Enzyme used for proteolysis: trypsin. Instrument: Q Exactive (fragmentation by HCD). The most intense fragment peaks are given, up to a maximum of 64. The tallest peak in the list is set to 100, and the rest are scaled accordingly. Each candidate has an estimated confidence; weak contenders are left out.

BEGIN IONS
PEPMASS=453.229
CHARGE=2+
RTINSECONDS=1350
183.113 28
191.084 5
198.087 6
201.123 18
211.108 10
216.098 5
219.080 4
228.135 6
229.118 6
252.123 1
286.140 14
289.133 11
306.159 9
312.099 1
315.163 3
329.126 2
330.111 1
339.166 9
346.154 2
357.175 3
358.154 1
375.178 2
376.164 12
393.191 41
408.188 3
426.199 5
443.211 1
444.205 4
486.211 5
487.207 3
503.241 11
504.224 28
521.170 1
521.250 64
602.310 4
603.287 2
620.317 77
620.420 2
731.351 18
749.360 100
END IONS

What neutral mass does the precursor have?
Multiplying (m/z − 1.00728) by 2 gives a neutral mass of 904.443 Da.

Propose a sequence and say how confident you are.
GVEVQSMR
Probability correct: 99%

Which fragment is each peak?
{"749.360": "y6", "620.317": "y5", "521.250": "y4", "393.191": "y3", "504.224": "y4-NH3", "201.123": "internal VE-CO", "286.140": "b3", "376.164": "y3-NH3", "289.133": "y2-NH3", "503.241": "y4-H2O", "211.108": "internal VE-H2O", "306.159": "y2", "339.166": "internal EVQ-H2O", "229.118": "internal VE", "228.135": "internal VQ", "198.087": "internal QS-H2O", "191.084": "internal SM-CO", "216.098": "internal QS", "219.080": "internal SM", "602.310": "y5-H2O", "444.205": "internal EVQS", "357.175": "internal EVQ", "315.163": "internal VQS", "375.178": "y3-H2O", "603.287": "y5-NH3", "252.123": "y4-H2O++"}

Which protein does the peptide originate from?
Phosphatidylinositol 4-phosphate 5-kinase (LMXM_05_1080, E9AKL5), residues 484 to 491.

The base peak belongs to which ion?
Assignment for m/z 749.360: y6, i.e. the last 6 residues (EVQSMR), charge 1+.

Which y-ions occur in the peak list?
y2, y3, y4, y5 and y6.

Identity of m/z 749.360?
You are looking at y6 at m/z 749.360, which corresponds to the last 6 residues (EVQSMR), charge 1+.